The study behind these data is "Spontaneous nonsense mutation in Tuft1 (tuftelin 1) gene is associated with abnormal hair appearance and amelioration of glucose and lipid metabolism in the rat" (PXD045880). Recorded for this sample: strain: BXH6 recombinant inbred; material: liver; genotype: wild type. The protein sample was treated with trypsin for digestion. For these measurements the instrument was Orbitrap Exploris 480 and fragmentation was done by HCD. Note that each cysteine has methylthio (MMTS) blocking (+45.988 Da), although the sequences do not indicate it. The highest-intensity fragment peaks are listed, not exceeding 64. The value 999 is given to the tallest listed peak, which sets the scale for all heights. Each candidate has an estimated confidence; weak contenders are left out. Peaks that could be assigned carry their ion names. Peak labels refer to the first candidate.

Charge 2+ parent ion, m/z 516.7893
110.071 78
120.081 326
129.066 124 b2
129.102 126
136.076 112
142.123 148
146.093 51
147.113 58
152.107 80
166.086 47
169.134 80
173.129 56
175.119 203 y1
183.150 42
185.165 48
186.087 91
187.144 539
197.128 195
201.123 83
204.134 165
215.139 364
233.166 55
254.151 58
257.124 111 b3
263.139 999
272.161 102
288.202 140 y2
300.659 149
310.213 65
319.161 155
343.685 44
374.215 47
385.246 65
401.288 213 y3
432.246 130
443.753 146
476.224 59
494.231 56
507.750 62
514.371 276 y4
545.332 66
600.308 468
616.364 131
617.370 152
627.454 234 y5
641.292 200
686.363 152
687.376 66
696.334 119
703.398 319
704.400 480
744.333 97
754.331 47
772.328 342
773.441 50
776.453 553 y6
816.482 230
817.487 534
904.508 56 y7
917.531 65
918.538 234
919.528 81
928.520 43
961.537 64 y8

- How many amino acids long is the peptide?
  9 amino acid residues.

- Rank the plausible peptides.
  #1 AGQCLLLLR (prob. 0.99)
Another precursor seems to contribute: LTLSALLDGK, charge 2, m/z 515.81; its peaks: y1 147.113, y2 204.134, b2 215.139, y3 319.161, y4 432.246, y5 545.332, y6 616.364, y7 703.398, y8 816.482, y9 917.531